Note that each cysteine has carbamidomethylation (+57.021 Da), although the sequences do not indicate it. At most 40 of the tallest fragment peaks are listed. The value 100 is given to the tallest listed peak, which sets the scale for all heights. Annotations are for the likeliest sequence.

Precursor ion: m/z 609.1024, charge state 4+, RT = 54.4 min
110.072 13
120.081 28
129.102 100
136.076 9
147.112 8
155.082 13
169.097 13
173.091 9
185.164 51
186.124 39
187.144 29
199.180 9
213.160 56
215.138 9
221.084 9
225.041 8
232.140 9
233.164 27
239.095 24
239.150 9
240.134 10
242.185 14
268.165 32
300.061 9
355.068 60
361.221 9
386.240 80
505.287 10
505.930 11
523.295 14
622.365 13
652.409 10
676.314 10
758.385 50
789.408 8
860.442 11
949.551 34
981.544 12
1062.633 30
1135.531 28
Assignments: 129.10 = y1-H2O; 386.24 = y4; 186.12 = b2; 949.55 = y9; 1062.63 = y10; 120.08 = b3-H2O++; 523.30 = y5; 110.07 = Imm-H; 622.37 = y6; 169.10 = b2-NH3; 981.54 = y19++; 240.13 = b3-NH3; 652.41 = y12++; 239.15 = b3-H2O; 361.22 = y7++; 147.11 = y1
First choice: GKATISNDGATILKLLDVVHPAAK selected as M+1 - 90%
Molecular formula: C108H186N30O33
Calculated monoisotopic mass: 2431.3799 Da
Explained intensity: 46%
Protein's organism: Homo sapiens
Neutral mass: 2432.380 Da (M+1 peak)
Residues the ladder does not order: G1-K2, A3-I5, S6-I12, L13-K14, L16-D17, P21-A23

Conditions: Organism of origin: Homo sapiens. Cleavage enzyme: trypsin. Dissociation method: HCD.